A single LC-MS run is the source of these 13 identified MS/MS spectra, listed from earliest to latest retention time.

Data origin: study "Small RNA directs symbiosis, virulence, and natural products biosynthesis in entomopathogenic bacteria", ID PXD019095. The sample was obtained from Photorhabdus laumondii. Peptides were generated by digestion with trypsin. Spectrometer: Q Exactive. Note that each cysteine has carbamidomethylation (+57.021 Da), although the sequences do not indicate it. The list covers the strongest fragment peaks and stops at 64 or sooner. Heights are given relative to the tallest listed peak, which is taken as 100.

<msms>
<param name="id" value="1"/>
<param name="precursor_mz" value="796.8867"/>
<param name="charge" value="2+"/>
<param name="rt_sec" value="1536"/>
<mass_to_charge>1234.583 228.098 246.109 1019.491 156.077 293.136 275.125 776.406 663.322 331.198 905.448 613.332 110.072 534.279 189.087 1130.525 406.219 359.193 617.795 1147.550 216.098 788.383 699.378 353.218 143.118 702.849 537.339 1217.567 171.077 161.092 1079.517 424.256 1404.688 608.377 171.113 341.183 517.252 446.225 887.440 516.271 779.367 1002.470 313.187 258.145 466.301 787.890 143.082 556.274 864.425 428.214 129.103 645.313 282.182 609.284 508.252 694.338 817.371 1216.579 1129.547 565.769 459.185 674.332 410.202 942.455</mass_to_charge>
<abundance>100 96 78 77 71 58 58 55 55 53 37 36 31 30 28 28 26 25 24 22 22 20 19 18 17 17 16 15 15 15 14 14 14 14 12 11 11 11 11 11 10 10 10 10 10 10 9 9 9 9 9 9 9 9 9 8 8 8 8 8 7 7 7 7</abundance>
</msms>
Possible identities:
1. STGLSQNELEQIHH [0.99]
Mass error: -0.1 ppm; Order taken from the database: S1-T2
Peak labels:
* 1234.583 = y(10)
* 228.098 = b(3)-H2O
* 246.109 = b(3)
* 1019.491 = y(8)
* 156.077 = y(1)
* 293.136 = y(2)
* 275.125 = y(2)-H2O
* 776.406 = y(6)
* 663.322 = y(5)
* 331.198 = a(4)
* 905.448 = y(7)
* 110.072 = imm. H
* 534.279 = y(4)
* 189.087 = b(2)
* 1130.525 = y(9)-NH3
* 406.219 = y(3)
* 359.193 = b(4)
* 617.795 = y(10)²⁺
* 1147.550 = y(9)
* 216.098 = int SQ
* 143.118 = int GL-CO
* 702.849 = y(12)²⁺
* 1217.567 = y(10)-NH3
* 171.077 = b(2)-H2O
* 161.092 = a(2)
* 1404.688 = y(12)
* 171.113 = int GL
* 341.183 = b(4)-H2O
* 517.252 = y(4)-NH3
* 446.225 = b(5)
* 887.440 = y(7)-H2O
* 516.271 = y(4)-H2O
* 1002.470 = y(8)-NH3
* 258.145 = int GLS
* 787.890 = p-H2O²⁺
* 556.274 = b(6)-H2O
* 428.214 = b(5)-H2O
* 645.313 = y(5)-H2O
* 609.284 = y(10)-NH3²⁺
* 508.252 = int EQIH
* 694.338 = y(12)-NH3²⁺
* 817.371 = b(8)
* 1216.579 = y(10)-H2O
* 1129.547 = y(9)-H2O
* 565.769 = y(9)-NH3²⁺
* 459.185 = int SQNE
* 674.332 = y(11)²⁺

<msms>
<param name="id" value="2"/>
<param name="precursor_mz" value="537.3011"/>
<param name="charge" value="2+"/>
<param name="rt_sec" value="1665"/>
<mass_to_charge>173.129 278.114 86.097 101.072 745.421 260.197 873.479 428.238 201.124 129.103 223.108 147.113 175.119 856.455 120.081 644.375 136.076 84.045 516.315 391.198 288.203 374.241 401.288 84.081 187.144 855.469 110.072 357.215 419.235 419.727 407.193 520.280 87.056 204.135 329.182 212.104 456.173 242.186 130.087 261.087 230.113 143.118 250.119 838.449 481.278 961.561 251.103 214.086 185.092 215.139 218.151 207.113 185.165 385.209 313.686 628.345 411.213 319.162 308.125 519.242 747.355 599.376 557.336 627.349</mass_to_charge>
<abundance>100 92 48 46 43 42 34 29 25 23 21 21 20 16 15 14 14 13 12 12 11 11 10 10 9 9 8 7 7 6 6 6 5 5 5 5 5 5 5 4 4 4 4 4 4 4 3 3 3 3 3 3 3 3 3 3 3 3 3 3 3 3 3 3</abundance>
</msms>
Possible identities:
1. SLQTQDIIR [0.99]
Mass error: -0.0 ppm; Order taken from the database: S1-L2
Peak labels:
* 173.129 = a(2)
* 86.097 = imm. L/I
* 101.072 = imm. Q
* 745.421 = y(6)
* 873.479 = y(7)
* 428.238 = y(7)-H2O²⁺
* 201.124 = b(2)
* 175.119 = y(1)
* 856.455 = y(7)-NH3
* 644.375 = y(5)
* 84.045 = imm. Q-NH3
* 516.315 = y(4)
* 288.203 = y(2)
* 401.288 = y(3)
* 855.469 = y(7)-H2O
* 329.182 = b(3)
* 212.104 = int QT-H2O
* 230.113 = int QT
* 313.686 = y(5)-H2O²⁺
* 627.349 = y(5)-NH3
Further peaks fit a co-eluting peptide: SYGVGNAPQHPELLK/3 at m/z 537.28, with y(1) 147.113, b(2) 251.103, y(2) 260.197, b(3) 308.125, b(4) 407.193, y(5) 599.376, y(8) 961.561

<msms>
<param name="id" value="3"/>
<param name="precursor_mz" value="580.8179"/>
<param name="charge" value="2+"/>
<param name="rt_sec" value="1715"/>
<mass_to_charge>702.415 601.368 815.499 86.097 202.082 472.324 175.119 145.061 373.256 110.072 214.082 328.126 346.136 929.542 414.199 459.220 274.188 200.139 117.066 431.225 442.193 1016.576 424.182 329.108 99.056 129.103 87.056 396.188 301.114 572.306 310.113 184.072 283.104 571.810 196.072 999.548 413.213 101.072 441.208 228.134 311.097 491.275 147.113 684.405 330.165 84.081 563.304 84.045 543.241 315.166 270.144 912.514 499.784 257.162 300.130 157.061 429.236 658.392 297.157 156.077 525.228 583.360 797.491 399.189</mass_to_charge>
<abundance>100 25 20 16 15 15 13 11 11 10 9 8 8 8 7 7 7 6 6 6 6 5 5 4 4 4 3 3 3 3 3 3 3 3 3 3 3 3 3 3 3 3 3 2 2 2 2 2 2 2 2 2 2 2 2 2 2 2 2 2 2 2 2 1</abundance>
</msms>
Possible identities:
1. GSSNITEVVVR [0.99]
Mass error: +1.3 ppm; Order taken from the database: G1-S2
Peak labels:
* 702.415 = y(6)
* 601.368 = y(5)
* 815.499 = y(7)
* 86.097 = imm. L/I
* 202.082 = int SN
* 472.324 = y(4)
* 175.119 = y(1)
* 145.061 = b(2)
* 373.256 = y(3)
* 214.082 = b(3)-H2O
* 328.126 = b(4)-H2O
* 346.136 = b(4)
* 929.542 = y(8)
* 459.220 = b(5)
* 274.188 = y(2)
* 200.139 = int NI-CO
* 117.066 = a(2)
* 431.225 = a(5)
* 442.193 = b(5)-NH3
* 1016.576 = y(9)
* 329.108 = b(4)-NH3
* 87.056 = imm. N
* 572.306 = p-NH3²⁺
* 184.072 = int SN-H2O
* 571.810 = p-H2O²⁺
* 999.548 = y(9)-NH3
* 441.208 = b(5)-H2O
* 228.134 = int NI
* 684.405 = y(6)-H2O
* 330.165 = int TEV
* 84.045 = imm. E-H2O
* 543.241 = b(6)-NH3
* 315.166 = int SNI
* 912.514 = y(8)-NH3
* 499.784 = y(9)-H2O²⁺
* 257.162 = y(2)-NH3
* 429.236 = int TEVV
* 297.157 = int SNI-H2O
* 583.360 = y(5)-H2O
* 797.491 = y(7)-H2O

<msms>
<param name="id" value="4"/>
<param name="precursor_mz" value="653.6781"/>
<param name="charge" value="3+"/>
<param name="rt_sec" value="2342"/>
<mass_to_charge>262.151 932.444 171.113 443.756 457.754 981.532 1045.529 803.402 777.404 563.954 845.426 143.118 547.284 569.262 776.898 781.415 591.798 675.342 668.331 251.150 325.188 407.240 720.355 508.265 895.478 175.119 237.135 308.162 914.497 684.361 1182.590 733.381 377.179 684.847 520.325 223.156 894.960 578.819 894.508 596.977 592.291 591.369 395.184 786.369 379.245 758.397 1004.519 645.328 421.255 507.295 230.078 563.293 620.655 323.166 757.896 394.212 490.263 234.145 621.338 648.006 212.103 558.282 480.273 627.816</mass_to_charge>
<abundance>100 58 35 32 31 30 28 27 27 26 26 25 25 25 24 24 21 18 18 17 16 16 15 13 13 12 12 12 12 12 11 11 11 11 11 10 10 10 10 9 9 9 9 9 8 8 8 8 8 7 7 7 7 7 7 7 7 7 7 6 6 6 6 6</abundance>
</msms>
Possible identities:
1. VAVHLAWHIEQQGIDSR [0.99]
Mass error: +0.1 ppm; Order taken from the database: A6-W7
Peak labels:
* 262.151 = y(2)
* 932.444 = y(8)
* 171.113 = b(2)
* 457.754 = b(8)²⁺
* 1045.529 = y(9)
* 803.402 = y(7)
* 777.404 = y(13)²⁺ 13C
* 563.954 = y(14)³⁺
* 845.426 = y(14)²⁺
* 143.118 = a(2)
* 547.284 = y(5)
* 776.898 = y(13)²⁺
* 591.798 = y(10)²⁺
* 675.342 = y(6)
* 251.150 = int HL
* 407.240 = b(4)
* 720.355 = y(12)²⁺
* 508.265 = int HLAW
* 175.119 = y(1)
* 237.135 = int VH
* 914.497 = b(8)
* 1182.590 = y(10)
* 377.179 = y(3)
* 520.325 = b(5)
* 223.156 = int HL-CO
* 894.960 = y(15)²⁺
* 578.819 = b(10)²⁺
* 596.977 = y(15)³⁺
* 592.291 = y(10)²⁺ 13C
* 395.184 = int AWH
* 786.369 = y(7)-NH3
* 379.245 = a(4)
* 421.255 = int AVHL
* 620.655 = y(16)³⁺
* 490.263 = y(4)
* 648.006 = p-NH3³⁺

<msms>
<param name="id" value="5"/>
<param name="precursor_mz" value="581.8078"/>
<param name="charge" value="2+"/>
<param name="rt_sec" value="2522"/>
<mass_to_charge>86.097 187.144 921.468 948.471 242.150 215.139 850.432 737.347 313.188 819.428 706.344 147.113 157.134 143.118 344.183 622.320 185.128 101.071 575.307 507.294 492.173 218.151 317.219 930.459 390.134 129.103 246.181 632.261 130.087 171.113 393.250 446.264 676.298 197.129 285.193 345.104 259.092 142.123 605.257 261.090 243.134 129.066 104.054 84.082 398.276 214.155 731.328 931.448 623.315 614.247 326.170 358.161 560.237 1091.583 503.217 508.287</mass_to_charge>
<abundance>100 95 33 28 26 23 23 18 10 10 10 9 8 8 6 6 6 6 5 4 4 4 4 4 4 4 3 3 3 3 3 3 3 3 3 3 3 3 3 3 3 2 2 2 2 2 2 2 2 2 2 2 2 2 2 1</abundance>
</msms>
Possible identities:
1. TIELMEEVAK [0.99]
Mass error: +5.1 ppm; Order taken from the database: T1-I2
Peak labels:
* 86.097 = imm. L/I
* 187.144 = a(2)
* 948.471 = y(8)
* 215.139 = b(2)
* 819.428 = y(7)
* 706.344 = y(6)
* 147.113 = y(1)
* 143.118 = int VA-CO
* 344.183 = b(3)
* 575.307 = y(5)
* 218.151 = y(2)
* 317.219 = y(3)
* 930.459 = y(8)-H2O
* 390.134 = int MEE
* 129.103 = y(1)-H2O
* 130.087 = y(1)-NH3
* 171.113 = int VA
* 446.264 = y(4)
* 197.129 = b(2)-H2O
* 259.092 = int EE
* 261.090 = int ME
* 243.134 = int IE
* 104.054 = imm. M
* 84.082 = imm. K-NH3
* 931.448 = y(8)-NH3
* 326.170 = b(3)-H2O
* 358.161 = int EEV
* 503.217 = int ELME

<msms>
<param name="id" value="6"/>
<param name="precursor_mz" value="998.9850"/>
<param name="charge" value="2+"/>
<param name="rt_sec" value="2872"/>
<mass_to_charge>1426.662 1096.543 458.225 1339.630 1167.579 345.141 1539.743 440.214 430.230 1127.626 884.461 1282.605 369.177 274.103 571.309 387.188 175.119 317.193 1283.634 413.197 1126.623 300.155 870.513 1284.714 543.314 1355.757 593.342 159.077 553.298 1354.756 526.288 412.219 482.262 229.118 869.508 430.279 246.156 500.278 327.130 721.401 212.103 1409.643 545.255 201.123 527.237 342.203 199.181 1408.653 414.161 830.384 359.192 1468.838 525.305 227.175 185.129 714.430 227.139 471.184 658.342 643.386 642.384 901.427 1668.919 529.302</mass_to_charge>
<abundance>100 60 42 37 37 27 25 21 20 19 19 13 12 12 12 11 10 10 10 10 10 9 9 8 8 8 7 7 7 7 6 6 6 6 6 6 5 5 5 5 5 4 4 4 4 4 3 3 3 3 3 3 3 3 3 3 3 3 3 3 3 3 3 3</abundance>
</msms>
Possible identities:
1. ASADLISGDAPDYQYLAAR [0.99]
Mass error: +0.8 ppm; Order taken from the database: A1-S2, A3-D4, P11-D12
Peak labels:
* 1426.662 = y(13)
* 1096.543 = y(9)
* 458.225 = b(5)
* 1339.630 = y(12)
* 1167.579 = y(10)
* 345.141 = b(4)
* 1539.743 = y(14)
* 440.214 = b(5)-H2O
* 430.230 = a(5)
* 884.461 = y(7)
* 1282.605 = y(11)
* 274.103 = int SAD
* 571.309 = b(6)
* 387.188 = int SADL
* 175.119 = y(1)
* 317.193 = y(3)
* 300.155 = int ADL
* 543.314 = a(6)
* 593.342 = y(5)
* 159.077 = b(2)
* 553.298 = b(6)-H2O
* 229.118 = int DL
* 430.279 = y(4)
* 246.156 = y(2)
* 327.130 = b(4)-H2O
* 721.401 = y(6)
* 212.103 = b(3)-H2O
* 1409.643 = y(13)-NH3
* 201.123 = int IS
* 342.203 = int DLI
* 199.181 = int LI-CO
* 1408.653 = y(13)-H2O
* 830.384 = b(9)
* 227.175 = int LI
* 185.129 = int LA
* 658.342 = b(7)
* 901.427 = b(10)
Further peaks fit a co-eluting peptide: KTVAEIAGVPAQINISEVR/2 at m/z 998.07, with b(5) 529.302, b(6) 642.384, b(9) 869.508, y(10) 1126.623

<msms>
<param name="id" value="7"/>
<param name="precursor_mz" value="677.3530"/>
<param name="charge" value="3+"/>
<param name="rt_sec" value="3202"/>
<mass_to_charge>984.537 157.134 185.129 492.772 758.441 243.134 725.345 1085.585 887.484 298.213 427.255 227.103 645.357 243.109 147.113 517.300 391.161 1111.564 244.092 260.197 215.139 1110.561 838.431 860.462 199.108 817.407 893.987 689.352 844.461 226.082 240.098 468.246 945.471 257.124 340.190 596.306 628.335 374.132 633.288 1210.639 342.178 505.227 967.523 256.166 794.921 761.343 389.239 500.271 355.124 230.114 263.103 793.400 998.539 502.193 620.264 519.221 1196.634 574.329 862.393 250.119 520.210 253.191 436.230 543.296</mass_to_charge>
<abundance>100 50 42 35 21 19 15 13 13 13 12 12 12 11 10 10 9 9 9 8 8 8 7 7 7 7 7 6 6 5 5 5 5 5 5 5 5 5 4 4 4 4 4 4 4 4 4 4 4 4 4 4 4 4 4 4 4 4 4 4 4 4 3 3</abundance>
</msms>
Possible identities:
1. ALLEFDQQTPELQQEIK [0.99]
Mass error: +0.2 ppm; Order taken from the database: A1-L2
Peak labels:
* 984.537 = y(8)
* 157.134 = a(2)
* 185.129 = b(2)
* 492.772 = y(8)²⁺
* 758.441 = y(6)
* 243.134 = int LE
* 725.345 = int PELQQE
* 1085.585 = y(9)
* 887.484 = y(7)
* 298.213 = b(3)
* 427.255 = b(4)
* 227.103 = int PE
* 645.357 = y(5)
* 147.113 = y(1)
* 517.300 = y(4)
* 391.161 = int FDQ
* 244.092 = int DQ
* 260.197 = y(2)
* 215.139 = int LE-CO
* 199.108 = int TP
* 817.407 = b(7)
* 689.352 = b(6)
* 468.246 = int PELQ
* 945.471 = b(8)
* 257.124 = int QQ
* 340.190 = int PEL
* 596.306 = int PELQQ
* 628.335 = y(5)-NH3
* 505.227 = int LEFD
* 389.239 = y(3)
* 500.271 = y(4)-NH3
* 230.114 = int QT
* 263.103 = int FD
* 793.400 = y(13)-H2O²⁺
* 519.221 = int FDQQ
* 574.329 = b(5)
* 520.210 = int EFDQ
* 543.296 = y(9)²⁺
Further peaks fit a co-eluting peptide: NQVVIGAHVSYPDLVGFGR/3 at m/z 676.69, with b(2) 243.109, b(3) 342.178, y(4) 436.230, y(8) 860.462, y(10) 1110.561

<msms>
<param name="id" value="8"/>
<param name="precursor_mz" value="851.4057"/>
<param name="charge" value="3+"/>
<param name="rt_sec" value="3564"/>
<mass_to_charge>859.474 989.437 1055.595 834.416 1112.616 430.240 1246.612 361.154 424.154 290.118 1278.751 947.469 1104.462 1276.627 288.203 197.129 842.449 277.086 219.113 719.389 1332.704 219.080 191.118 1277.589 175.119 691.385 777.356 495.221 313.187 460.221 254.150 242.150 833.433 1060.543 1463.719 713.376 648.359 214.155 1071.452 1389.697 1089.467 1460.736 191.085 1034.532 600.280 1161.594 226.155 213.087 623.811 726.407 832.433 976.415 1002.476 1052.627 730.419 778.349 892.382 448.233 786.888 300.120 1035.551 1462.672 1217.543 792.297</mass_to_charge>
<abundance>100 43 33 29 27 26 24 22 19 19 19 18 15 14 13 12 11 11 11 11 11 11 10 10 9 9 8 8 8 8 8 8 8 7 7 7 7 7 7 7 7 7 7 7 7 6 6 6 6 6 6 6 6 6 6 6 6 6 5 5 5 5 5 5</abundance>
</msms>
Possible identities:
1. SMAAVGCDPSIMGYGPVPATQMALK [0.99]
Mass error: +0.4 ppm; Order taken from the database: S1-M2, G6-D8, S10-I11, G13-Y14, P16-V17, P18-A19, T20-K25
Peak labels:
* 859.474 = y(8)
* 1055.595 = y(10)
* 1112.616 = y(11)
* 430.240 = y(8)²⁺
* 361.154 = b(4)
* 290.118 = b(3)
* 197.129 = int PV
* 842.449 = y(8)-NH3
* 1332.704 = y(13)
* 219.080 = b(2)
* 691.385 = y(6)
* 460.221 = b(5)
* 254.150 = int GPV
* 242.150 = int AAV
* 1071.452 = b(11)-H2O
* 1089.467 = b(11)
* 191.085 = a(2)
* 600.280 = int PATQMA
* 213.087 = int DP
* 832.433 = y(16)²⁺
* 300.120 = int DPS
* 792.297 = b(8)

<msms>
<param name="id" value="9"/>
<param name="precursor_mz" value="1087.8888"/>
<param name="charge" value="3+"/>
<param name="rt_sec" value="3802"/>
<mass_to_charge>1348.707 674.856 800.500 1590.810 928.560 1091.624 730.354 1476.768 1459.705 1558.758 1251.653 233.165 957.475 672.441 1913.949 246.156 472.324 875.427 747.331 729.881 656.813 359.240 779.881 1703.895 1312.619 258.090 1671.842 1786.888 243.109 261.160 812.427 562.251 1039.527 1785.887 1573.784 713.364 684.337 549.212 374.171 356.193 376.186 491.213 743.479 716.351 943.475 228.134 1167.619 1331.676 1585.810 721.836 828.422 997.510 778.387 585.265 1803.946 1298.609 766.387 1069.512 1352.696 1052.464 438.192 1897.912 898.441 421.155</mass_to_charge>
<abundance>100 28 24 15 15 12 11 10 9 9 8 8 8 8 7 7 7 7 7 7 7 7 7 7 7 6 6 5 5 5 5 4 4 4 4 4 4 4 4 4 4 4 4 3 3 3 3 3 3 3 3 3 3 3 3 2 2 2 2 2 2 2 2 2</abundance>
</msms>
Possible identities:
1. FLDDAGQKPNPEFVLNQPCYQGASILLAR [0.99]
Mass error: +4.8 ppm; Order taken from the database: F1-L2, G6-Q7, P9-E12, S24-I25, A28-R29
Peak labels:
* 1348.707 = y(12)
* 674.856 = y(12)²⁺
* 800.500 = y(8)
* 1590.810 = y(14)
* 928.560 = y(9)
* 1091.624 = y(10)
* 730.354 = b(13)²⁺
* 1476.768 = y(13)
* 1558.758 = b(14)
* 1251.653 = y(11)
* 233.165 = a(2)
* 957.475 = b(17)²⁺
* 672.441 = y(6)
* 1913.949 = b(17)
* 246.156 = y(2)
* 472.324 = y(4)
* 875.427 = b(8)
* 747.331 = b(7)
* 729.881 = y(13)-H2O²⁺
* 656.813 = b(12)²⁺
* 359.240 = y(3)
* 779.881 = b(14)²⁺
* 1703.895 = y(15)
* 1312.619 = b(12)
* 258.090 = int PC
* 1671.842 = b(15)
* 1786.888 = b(16) 13C
* 243.109 = int NQ
* 261.160 = b(2)
* 562.251 = b(5)
* 1785.887 = b(16)
* 1573.784 = y(14)-NH3
* 684.337 = int PNPEFV
* 549.212 = int QPCY
* 374.171 = int PEF
* 356.193 = int LNQ
* 376.186 = b(3)
* 491.213 = b(4)
* 743.479 = y(7)
* 228.134 = int LN
* 1331.676 = y(12)-NH3
* 721.836 = b(13)-NH3²⁺
* 585.265 = int PNPEF
* 438.192 = int PNPE
* 421.155 = int PCY

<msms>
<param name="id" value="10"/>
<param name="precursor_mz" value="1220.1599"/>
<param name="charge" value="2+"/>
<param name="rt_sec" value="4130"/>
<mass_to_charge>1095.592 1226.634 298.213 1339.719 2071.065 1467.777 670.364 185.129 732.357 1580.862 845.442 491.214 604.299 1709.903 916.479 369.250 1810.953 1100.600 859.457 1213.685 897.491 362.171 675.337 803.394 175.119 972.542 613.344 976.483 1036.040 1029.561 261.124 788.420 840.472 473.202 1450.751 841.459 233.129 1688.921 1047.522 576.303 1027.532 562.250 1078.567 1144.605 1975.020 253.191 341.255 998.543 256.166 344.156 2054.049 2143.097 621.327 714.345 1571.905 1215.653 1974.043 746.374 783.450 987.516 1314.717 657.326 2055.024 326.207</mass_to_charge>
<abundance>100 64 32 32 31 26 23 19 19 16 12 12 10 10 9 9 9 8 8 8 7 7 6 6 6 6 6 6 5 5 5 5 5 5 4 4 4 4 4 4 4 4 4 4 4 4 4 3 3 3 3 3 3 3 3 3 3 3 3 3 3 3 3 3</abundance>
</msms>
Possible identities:
1. AILAPYTELQIMPTGGIGPNNIR [0.99]
Mass error: +2.5 ppm; Order taken from the database: A1-I2, P19-I22
Peak labels:
* 1095.592 = y(11)
* 1226.634 = y(12)
* 298.213 = b(3)
* 1339.719 = y(13)
* 2071.065 = y(19)
* 1467.777 = y(14)
* 670.364 = y(6)
* 185.129 = b(2)
* 732.357 = int PYTELQ
* 1580.862 = y(15)
* 491.214 = int PYTE
* 604.299 = int PYTEL
* 1709.903 = y(16)
* 369.250 = b(4)
* 1810.953 = y(17)
* 1100.600 = b(10)
* 859.457 = b(8)
* 1213.685 = b(11)
* 897.491 = y(9)
* 362.171 = int PYT
* 175.119 = y(1)
* 972.542 = b(9)
* 613.344 = y(5)
* 1036.040 = y(19)²⁺
* 261.124 = int PY
* 840.472 = y(8)
* 1450.751 = y(14)-NH3
* 233.129 = int PY-CO
* 1027.532 = y(19)-NH3²⁺
* 1078.567 = y(11)-NH3
* 341.255 = a(4)
* 998.543 = y(10)
* 344.156 = int PYT-H2O
* 2054.049 = y(19)-NH3
* 783.450 = y(7)
* 987.516 = y(18)²⁺
* 2055.024 = y(19)-NH3 13C

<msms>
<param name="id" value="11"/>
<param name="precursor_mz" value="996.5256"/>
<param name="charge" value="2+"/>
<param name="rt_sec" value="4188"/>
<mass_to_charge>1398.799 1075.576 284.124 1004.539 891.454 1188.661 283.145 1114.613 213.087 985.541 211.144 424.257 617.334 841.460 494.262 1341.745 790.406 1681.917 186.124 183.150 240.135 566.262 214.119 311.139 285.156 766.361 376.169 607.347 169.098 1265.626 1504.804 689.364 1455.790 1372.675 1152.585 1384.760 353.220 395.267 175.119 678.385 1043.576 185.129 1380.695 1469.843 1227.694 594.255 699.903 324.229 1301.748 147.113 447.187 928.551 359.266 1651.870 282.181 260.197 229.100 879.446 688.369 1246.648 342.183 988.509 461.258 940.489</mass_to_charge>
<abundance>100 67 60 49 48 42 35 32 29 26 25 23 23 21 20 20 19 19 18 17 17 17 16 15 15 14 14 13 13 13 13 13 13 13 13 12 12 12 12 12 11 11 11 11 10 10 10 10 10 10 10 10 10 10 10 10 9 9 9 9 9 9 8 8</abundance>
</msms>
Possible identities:
1. YFPDAPILALTTNEVTAR [0.99]
Mass error: +0.1 ppm; Order taken from the database: Y1-F2, P3-D4, N13-A17
Peak labels:
* 1398.799 = y(13)
* 1075.576 = y(10)
* 284.124 = int PDA
* 1004.539 = y(9)
* 891.454 = y(8)
* 1188.661 = y(11)
* 283.145 = a(2)
* 213.087 = int PD
* 211.144 = int PI
* 841.460 = y(16)²⁺
* 494.262 = y(9)-NH3²⁺
* 790.406 = y(7)
* 1681.917 = y(16)
* 183.150 = int PI-CO
* 566.262 = a(5)
* 311.139 = b(2)
* 607.347 = int PDAPIL
* 169.098 = int AP
* 689.364 = y(6)
* 395.267 = int APIL
* 175.119 = y(1)
* 185.129 = int LA
* 1469.843 = y(14)
* 594.255 = b(5)
* 699.903 = y(13)²⁺
* 324.229 = int PIL
* 1301.748 = y(12)
* 282.181 = int API
* 988.509 = b(9)

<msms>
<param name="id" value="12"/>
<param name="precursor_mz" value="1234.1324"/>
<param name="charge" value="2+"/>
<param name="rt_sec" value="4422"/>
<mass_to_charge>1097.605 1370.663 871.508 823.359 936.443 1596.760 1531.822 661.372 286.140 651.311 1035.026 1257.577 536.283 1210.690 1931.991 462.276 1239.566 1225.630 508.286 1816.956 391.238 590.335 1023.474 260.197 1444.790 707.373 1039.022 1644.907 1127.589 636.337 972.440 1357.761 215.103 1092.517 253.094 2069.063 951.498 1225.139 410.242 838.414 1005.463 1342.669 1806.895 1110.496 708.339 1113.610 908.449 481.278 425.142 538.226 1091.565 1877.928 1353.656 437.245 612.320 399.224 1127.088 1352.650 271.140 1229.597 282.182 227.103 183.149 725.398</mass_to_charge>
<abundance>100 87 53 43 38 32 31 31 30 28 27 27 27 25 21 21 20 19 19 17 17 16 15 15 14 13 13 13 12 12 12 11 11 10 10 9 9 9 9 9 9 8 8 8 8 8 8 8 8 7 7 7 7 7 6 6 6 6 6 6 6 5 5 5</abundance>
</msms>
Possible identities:
1. DVALHDGDISSFLPEPIAQAMLK [0.99]
Mass error: +1.5 ppm; Order taken from the database: D1-V2, P14-E15, P16-I17, L22-K23
Peak labels:
* 1097.605 = y(10)
* 1370.663 = b(13)
* 871.508 = y(8)
* 823.359 = b(8)
* 936.443 = b(9)
* 1596.760 = b(15)
* 1531.822 = y(14)
* 661.372 = y(6)
* 286.140 = b(3)
* 651.311 = b(6)
* 1035.026 = y(19)²⁺
* 1257.577 = b(12)
* 536.283 = b(5)
* 1210.690 = y(11)
* 1931.991 = y(18)
* 462.276 = y(4)
* 1239.566 = b(12)-H2O
* 1225.630 = p-NH3²⁺
* 508.286 = a(5)
* 1816.956 = y(17)
* 391.238 = y(3)
* 590.335 = y(5)
* 1023.474 = b(10)
* 260.197 = y(2)
* 1444.790 = y(13)
* 1039.022 = b(20)²⁺
* 1644.907 = y(15)
* 1127.589 = y(21)²⁺ 13C
* 636.337 = int PEPIAQ
* 1357.761 = y(12)
* 215.103 = b(2)
* 253.094 = int HD
* 1225.139 = p-H2O²⁺
* 410.242 = int PIAQ
* 1005.463 = b(10)-H2O
* 1342.669 = a(13)
* 1806.895 = b(17)
* 708.339 = b(7)
* 908.449 = a(9)
* 481.278 = int PIAQA
* 425.142 = int HDGD
* 1091.565 = y(20)²⁺
* 1877.928 = b(18)
* 1353.656 = b(13)-H2O 13C
* 437.245 = int LPEP
* 612.320 = int PIAQAM
* 399.224 = b(4)
* 1127.088 = y(21)²⁺
* 1352.650 = b(13)-H2O
* 271.140 = int AQA
* 1229.597 = a(12)
* 282.182 = int PIA
* 227.103 = int PE

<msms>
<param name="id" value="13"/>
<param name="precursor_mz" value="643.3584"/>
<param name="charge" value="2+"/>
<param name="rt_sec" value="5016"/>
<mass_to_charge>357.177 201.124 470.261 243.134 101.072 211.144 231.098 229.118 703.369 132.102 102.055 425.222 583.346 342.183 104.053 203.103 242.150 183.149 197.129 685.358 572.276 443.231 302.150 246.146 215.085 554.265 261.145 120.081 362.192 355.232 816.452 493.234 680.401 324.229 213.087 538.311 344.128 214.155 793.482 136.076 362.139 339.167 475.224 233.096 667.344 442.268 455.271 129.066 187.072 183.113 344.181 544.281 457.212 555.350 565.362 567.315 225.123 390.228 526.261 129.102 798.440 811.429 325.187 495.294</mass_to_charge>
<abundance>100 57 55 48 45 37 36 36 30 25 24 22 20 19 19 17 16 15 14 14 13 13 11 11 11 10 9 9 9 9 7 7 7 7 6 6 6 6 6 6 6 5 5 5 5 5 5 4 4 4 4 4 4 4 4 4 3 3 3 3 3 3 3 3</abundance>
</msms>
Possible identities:
1. DLQILPLMTEL [0.99]
Mass error: +1.8 ppm; Order taken from the database: D1-L2
Peak labels:
* 357.177 = b(3)
* 201.124 = a(2)
* 470.261 = b(4)
* 243.134 = y(2)-H2O
* 101.072 = imm. Q
* 211.144 = int LP
* 231.098 = int TE
* 229.118 = b(2)
* 703.369 = y(6)
* 132.102 = y(1)
* 102.055 = imm. E
* 583.346 = b(5)
* 342.183 = int PLM
* 104.053 = imm. M
* 203.103 = int TE-CO
* 242.150 = int LQ
* 183.149 = int LP-CO
* 685.358 = y(6)-H2O
* 572.276 = int PLMTE
* 443.231 = int PLMT
* 215.085 = int MT-H2O
* 261.145 = y(2)
* 362.192 = y(3)
* 355.232 = int LQI
* 816.452 = y(7)
* 493.234 = y(4)
* 680.401 = b(6)
* 324.229 = int ILP
* 213.087 = int TE-H2O
* 344.128 = int MTE-H2O
* 214.155 = int LQ-CO
* 793.482 = b(7)
* 362.139 = int MTE
* 339.167 = b(3)-H2O
* 475.224 = y(4)-H2O
* 233.096 = int MT
* 442.268 = a(4)
* 455.271 = int LPLM
* 344.181 = y(3)-H2O
* 555.350 = a(5)
* 798.440 = y(7)-H2O